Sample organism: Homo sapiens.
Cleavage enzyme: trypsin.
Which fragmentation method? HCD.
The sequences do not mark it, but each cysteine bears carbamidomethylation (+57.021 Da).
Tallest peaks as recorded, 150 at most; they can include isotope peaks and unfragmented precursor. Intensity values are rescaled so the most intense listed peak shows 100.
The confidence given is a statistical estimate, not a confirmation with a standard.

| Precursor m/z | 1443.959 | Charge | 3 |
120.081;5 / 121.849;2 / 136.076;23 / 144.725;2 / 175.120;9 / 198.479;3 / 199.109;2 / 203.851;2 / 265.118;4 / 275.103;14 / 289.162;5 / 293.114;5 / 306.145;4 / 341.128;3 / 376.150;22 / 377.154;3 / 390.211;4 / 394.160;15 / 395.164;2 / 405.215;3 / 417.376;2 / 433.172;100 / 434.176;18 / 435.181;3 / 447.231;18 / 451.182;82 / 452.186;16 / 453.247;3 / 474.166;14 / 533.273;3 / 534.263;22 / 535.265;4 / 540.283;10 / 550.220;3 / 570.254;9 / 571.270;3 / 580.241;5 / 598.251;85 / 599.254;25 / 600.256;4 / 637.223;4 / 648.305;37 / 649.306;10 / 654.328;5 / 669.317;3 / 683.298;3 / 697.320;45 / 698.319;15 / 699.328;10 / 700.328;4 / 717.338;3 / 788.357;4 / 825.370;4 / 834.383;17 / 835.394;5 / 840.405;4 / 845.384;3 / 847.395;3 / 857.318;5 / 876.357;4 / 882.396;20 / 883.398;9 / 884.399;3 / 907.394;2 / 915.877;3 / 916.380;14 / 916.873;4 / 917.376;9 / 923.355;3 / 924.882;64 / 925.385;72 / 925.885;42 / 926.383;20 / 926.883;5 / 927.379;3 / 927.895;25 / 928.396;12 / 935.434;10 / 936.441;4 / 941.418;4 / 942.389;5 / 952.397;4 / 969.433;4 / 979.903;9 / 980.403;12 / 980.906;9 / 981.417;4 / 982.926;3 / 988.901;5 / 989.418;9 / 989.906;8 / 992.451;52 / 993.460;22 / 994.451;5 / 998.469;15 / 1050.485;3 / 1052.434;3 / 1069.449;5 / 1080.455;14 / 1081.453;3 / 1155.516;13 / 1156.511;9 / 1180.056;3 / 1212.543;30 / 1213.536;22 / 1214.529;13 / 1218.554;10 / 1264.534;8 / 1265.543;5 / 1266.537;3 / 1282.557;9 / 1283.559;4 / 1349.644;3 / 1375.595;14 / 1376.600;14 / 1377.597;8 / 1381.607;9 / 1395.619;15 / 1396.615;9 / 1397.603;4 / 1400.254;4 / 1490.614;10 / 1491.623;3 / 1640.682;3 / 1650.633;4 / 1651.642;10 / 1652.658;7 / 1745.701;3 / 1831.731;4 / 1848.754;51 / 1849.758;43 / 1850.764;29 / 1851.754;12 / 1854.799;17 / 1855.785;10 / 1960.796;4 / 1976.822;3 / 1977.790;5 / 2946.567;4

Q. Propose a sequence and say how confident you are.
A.
1. [+42.0106]-SYTGFVQGSETTLQSTYSDTSAQPTCDYGYGTWNSGTNR [confident]

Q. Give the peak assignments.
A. 120.081 immonium F, 136.076 immonium Y, 175.120 y1+, 199.109 internal PT, 265.118 a2+, 275.103 b2-H2O+, 289.162 y2+, 293.114 b2+, 306.145 internal TGF, 376.150 b3-H2O+, 377.154 b3-H2O+ iso1, 390.211 y3+, 394.160 b3+, 395.164 b3+ iso1, 405.215 internal TGFV, 433.172 b4-H2O+, 434.176 b4-H2O+ iso1, 435.181 b4-H2O+ iso2, 447.231 y4+, 451.182 b4+, 452.186 b4+ iso1, 474.166 internal PTCD, 534.263 y5+, 535.265 y5+ iso1, 570.254 a5+, 580.241 b5-H2O+, 598.251 b5+, 599.254 b5+ iso1, 600.256 b5+ iso2, 648.305 y6+, 649.306 y6+ iso1, 697.320 b6+, 698.319 b6+ iso1, 699.328 b6+ iso2, 700.328 b6+ iso3, 825.370 b7+, 834.383 y7+, 876.357 y15++, 882.396 b8+, 883.398 b8+ iso1, 884.399 b8+ iso2, 915.877 y16-H2O++, 916.380 y16-NH3++, 916.873 y16-NH3++ iso1, 917.376 y16-NH3++ iso2, 924.882 y16++, 925.385 y16++ iso1, 925.885 y16++ iso2, 926.383 y16++ iso3, 935.434 y8+, 936.441 y8+ iso1, 952.397 b9-NH3+, 969.433 b9+, 979.903 y17-H2O++, 980.403 y17-H2O++ iso1, 980.906 y17-H2O++ iso2, 981.417 y17-H2O++ iso3, 988.901 y17++, 992.451 y9+, 993.460 y9+ iso1, 1080.455 b10-H2O+, 1081.453 b10-H2O+ iso1, 1155.516 y10+, 1156.511 y10+ iso1, 1212.543 y11+, 1213.536 y11+ iso1, 1214.529 y11+ iso2, 1282.557 b12-H2O+, 1283.559 b12-H2O+ iso1, 1375.595 y12+, 1376.600 y12+ iso1, 1377.597 y12+ iso2, 1490.614 y13+, 1491.623 y13+ iso1, 1831.731 y16-NH3+, 1848.754 y16+, 1849.758 y16+ iso1, 1850.764 y16+ iso2, 1851.754 y16+ iso3, 1976.822 y17+

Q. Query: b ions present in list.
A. b2, b3, b4, b5, b6, b7, b8 and b9.

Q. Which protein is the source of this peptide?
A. A-kinase anchor protein 8-like (AKAP8L, Q9ULX6), residues 2 to 40.